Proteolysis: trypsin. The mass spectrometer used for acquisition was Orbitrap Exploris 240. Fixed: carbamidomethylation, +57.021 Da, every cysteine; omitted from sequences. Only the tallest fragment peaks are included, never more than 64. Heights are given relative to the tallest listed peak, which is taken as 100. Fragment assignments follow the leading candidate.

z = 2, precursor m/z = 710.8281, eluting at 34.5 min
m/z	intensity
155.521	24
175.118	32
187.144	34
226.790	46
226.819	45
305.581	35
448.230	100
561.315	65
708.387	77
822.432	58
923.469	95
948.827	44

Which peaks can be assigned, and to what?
[(175.12, "y1+ +R"), (448.23, "y3+ +SW"), (561.32, "y4+ +I"), (708.39, "y5+ +F"), (822.43, "y6+ +N"), (923.47, "y7+ +T")]

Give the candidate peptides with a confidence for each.
[Gln->pyro-Glu]-QEEQTNFISWR
How sure: 99%